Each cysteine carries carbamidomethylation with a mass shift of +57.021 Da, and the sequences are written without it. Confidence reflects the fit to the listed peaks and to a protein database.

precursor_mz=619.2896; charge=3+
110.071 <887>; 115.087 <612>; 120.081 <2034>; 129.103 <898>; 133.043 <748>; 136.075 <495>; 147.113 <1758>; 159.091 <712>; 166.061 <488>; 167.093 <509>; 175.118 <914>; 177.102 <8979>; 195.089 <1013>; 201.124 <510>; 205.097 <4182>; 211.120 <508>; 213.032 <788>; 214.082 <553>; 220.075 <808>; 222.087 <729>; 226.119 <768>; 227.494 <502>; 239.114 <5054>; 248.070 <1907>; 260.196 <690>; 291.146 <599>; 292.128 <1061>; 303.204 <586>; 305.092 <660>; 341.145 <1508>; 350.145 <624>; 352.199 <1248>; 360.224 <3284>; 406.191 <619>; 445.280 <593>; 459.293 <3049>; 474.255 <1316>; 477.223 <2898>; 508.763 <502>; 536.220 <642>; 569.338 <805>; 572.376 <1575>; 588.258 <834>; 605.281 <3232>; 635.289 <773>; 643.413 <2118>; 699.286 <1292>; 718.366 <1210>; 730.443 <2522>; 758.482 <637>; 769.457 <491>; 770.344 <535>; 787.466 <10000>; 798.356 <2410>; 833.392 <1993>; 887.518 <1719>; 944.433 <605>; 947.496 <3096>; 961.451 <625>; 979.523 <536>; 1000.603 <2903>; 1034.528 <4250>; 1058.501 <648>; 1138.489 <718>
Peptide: VPDHWYPQDLQACAR 0.99
Modifications: only the fixed ones; Formula: C82H118N24O24S; Intensity explained: 28%; Backbone bonds with an ion: 8 of 14; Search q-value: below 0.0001; Protein match: Glutathione S-transferase theta-1 (GSTT1, Q2NL00); Neutral mass: 1854.847 Da; Order taken from the database: V1-W5, A12-A14
Fragment annotation: {"175.118": "y1", "477.223": "y4", "239.114": "y4++", "605.281": "y5", "718.366": "y6", "833.392": "y7", "961.451": "y8", "1058.501": "y9", "635.289": "b5", "798.356": "b6", "1138.489": "b9", "588.258": "y5-NH3", "341.145": "int. PQD", "350.145": "int. PDH", "536.220": "int. PDHW", "699.286": "int. PDHWY", "110.071": "imm. H", "133.043": "imm. C(cam)", "136.075": "imm. Y", "159.091": "imm. W"}
Probable second peptide in the scan: GFSCGSAIVGGVK (2+, m/z 619.81): y1 147.113, b2 205.097, b3 292.128, y3 303.204, y4 360.224, y5 459.293, y6 572.376, y7 643.413, y8 730.443, y9 787.466, y10 947.496, y11 1034.528

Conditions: Species of origin: Bos taurus. Experimental condition: strain: Holstein; material: rumen epithelium. The sample was digested using trypsin. Peptides were fragmented with HCD and the spectra were recorded on Q Exactive HF.